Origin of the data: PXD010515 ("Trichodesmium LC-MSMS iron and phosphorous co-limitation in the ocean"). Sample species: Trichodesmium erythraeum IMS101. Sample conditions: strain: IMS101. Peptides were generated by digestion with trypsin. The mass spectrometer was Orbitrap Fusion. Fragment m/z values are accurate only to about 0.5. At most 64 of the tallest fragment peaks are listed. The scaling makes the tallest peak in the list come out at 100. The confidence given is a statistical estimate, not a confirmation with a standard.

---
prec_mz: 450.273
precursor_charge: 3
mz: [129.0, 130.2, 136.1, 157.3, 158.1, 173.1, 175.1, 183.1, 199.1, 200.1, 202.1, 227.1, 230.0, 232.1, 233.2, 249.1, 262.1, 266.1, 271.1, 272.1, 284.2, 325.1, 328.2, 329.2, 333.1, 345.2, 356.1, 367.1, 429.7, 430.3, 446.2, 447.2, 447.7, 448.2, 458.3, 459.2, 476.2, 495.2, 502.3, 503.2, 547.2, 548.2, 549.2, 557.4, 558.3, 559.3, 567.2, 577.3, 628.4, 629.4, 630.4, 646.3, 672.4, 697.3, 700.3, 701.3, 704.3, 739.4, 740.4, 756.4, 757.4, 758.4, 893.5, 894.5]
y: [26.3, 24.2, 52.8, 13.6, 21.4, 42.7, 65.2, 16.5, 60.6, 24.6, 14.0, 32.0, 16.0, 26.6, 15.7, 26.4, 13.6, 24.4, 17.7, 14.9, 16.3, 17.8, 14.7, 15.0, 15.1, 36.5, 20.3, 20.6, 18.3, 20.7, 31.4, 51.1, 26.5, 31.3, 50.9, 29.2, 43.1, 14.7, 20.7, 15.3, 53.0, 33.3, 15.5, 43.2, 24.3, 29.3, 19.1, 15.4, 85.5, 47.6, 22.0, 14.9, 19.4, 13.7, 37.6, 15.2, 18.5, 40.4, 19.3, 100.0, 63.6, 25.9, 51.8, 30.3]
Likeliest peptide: ILTQHQAVLLGR
Estimated probability: 99%
Chemical formula: C60H105N19O16 | Calculated monoisotopic mass: 1347.7987 Da | From protein: Uncharacterized protein (Tery_3250, Q10ZG0) | Precursor neutral mass: 1347.797 Da | Order taken from the database: none
Fragment assignments:
756.4: y7+
628.4: y6+
175.1: y1+
757.4: y7+ M+1
199.1: a2+
893.5: y8+
447.2: y8++
458.3: y4+
557.4: y5+
173.1: y3++
345.2: y3+
227.1: b2+
446.2: b8++
894.5: y8+ M+1
559.3: b10++
232.1: y2+
158.1: y1-NH3+
328.2: b3+